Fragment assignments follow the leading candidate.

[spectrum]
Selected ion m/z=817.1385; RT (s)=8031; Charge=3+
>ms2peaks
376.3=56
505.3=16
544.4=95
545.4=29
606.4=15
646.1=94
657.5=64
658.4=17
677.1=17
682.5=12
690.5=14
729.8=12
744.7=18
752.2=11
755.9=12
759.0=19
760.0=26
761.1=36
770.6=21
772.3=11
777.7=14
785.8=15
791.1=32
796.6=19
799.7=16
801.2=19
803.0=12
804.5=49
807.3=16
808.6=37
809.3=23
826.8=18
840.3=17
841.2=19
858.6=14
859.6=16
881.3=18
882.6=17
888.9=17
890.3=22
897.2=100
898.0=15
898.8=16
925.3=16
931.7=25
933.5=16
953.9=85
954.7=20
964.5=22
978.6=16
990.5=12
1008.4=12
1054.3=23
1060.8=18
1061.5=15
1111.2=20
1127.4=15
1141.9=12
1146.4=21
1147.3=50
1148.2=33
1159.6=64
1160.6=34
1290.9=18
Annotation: 376.3 (y1), 544.4 (y3), 545.4 (y3 isotope), 646.1 (y7 2+), 657.5 (y4), 658.4 (y4 isotope), 759.0 (b8 2+), 770.6 (y5), 796.6 (y9 2+), 858.6 (b5), 897.2 (b10 2+), 933.5 (y6), 953.9 (b11 2+), 1054.3 (y13 2+), 1159.6 (b7), 1160.6 (b7 isotope), 1290.9 (y7)
Peptide call: [+229.1629]-IQEEEWDK[+229.1629]YIIPAK[+229.1629] (almost certain, 99%)
Calculated mass: 2448.3873 Da; Taxon: Homo sapiens; Measured neutral mass: 2448.394 Da; Residues whose order the peaks leave open: Q2-E5, W6-D7, P12-A13

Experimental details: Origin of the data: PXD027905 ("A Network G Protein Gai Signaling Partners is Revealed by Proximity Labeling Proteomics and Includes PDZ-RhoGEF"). The sample analysed here came from Homo sapiens. The study used BioID2 proximity labeling in intact cells to find proteins that selectively interact with the GTP-bound (active) form of Gαi1. Biotinylated proteins from cells expressing BioID2-tagged Gαi1 constructs, including a constitutively active mutant, were compared by TMT 10-plex quantitative proteomics. All conditions are multiplexed in one pooled, fractionated sample. Digestion protease: trypsin. Spectra were recorded on Orbitrap Fusion using CID fragmentation. Fragments were measured at unit resolution, so match them within 0.5 m/z.